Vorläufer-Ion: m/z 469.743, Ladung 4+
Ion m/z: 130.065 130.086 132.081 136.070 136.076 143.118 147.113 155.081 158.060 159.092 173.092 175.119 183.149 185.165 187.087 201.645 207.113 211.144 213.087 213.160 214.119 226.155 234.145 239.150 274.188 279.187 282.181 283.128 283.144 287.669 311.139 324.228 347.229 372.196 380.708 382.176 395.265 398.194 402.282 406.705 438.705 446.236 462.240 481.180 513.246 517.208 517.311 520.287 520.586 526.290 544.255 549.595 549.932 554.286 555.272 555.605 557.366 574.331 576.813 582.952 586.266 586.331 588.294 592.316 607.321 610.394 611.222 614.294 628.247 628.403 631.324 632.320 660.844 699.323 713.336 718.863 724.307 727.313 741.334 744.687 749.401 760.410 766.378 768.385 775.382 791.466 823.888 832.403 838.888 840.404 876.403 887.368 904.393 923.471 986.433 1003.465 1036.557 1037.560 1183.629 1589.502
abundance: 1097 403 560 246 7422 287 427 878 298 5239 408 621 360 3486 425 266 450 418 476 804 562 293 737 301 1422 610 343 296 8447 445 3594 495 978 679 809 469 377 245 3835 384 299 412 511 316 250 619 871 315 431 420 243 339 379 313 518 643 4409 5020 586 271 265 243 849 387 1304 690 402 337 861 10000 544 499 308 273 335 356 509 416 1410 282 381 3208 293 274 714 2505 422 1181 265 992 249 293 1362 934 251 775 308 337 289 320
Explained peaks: 147.113 [y1+] | 402.282 [y3+] | 201.645 [y3++] | 517.311 [y4+] | 574.331 [y5+] | 287.669 [y5++] | 760.410 [y6+] | 380.708 [y6++] | 923.471 [y7+] | 462.240 [y7++] | 1036.557 [y8+] | 1183.629 [y9+] | 592.316 [y9++] | 660.844 [y10++] | 775.382 [y12++] | 832.403 [y13++] | 555.272 [y13+++] | 588.294 [y14+++] | 213.160 [b2+] | 840.404 [b7+] | 130.086 [y1-NH3+] | 372.196 [y6-NH3++] | 766.378 [y12-H2O++] | 823.888 [y13-NH3++] | 185.165 [a2+] | 481.180 [int(NNDH)] | 513.246 [int(DHFL)] | 136.076 [immonium Y] | 159.092 [immonium W] | 555.605 [y13+++ 13C] | 1037.560 [y8+ 13C]
ID: IVNNDHFLYWGDVRK - firm
Modified residues: none | Molecular formula: C87H126N24O23 | Calculated monoisotopic mass: 1874.9428 Da | Bond coverage: 12 of 14 | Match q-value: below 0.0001 | Taxon: Drosophila melanogaster | Residues whose order the peaks leave open: N4-D5, V13-R14
Probable second peptide in the scan: FYAPILSK, 2+, precursor 469.77. Ions: 234.145 [y2+] | 311.139 [b2+] | 347.229 [y3+] | 382.176 [b3+] | 557.366 [y5+] | 628.403 [y6+] | 791.466 [y7+]

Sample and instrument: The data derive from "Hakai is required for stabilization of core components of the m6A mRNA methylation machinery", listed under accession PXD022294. The sample was prepared from Drosophila melanogaster. The sample: strain: S2R+; material: cells; genotype: control knockdown (lacZ dsRNA). The protein sample was treated with trypsin for digestion. Setup: Q Exactive Plus, HCD.